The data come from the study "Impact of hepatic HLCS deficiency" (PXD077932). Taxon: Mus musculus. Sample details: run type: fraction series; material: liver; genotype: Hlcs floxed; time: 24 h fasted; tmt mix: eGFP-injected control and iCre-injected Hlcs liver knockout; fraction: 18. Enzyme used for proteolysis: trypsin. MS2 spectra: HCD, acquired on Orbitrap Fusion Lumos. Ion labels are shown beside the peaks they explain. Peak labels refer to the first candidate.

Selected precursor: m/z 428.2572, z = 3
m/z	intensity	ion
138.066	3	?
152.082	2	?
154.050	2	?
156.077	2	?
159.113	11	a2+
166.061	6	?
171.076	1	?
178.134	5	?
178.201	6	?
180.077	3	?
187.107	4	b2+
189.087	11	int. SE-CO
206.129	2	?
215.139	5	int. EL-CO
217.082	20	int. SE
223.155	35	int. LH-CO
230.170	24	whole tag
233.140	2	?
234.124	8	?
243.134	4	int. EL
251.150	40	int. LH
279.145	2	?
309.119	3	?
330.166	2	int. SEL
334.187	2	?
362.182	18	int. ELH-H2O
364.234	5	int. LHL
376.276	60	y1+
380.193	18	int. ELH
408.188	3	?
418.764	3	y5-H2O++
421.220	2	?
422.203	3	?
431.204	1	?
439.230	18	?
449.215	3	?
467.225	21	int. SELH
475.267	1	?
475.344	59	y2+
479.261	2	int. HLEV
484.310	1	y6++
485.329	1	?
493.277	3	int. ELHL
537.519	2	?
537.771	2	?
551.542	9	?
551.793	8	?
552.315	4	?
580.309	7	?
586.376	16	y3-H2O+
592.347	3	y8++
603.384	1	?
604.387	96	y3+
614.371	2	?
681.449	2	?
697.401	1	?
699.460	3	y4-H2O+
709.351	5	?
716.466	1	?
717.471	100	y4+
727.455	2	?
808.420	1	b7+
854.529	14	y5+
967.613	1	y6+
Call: VSELHLEVK(tmt)
Conf.: high, 99%
Runners-up: none
Precursor mass error: +0.2 ppm
Intensity explained: 82%
Bonds covered: 8 of 8
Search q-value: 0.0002
Organism: Mus musculus
Observed mass: 1281.750 Da
Order not shown by the fragments: none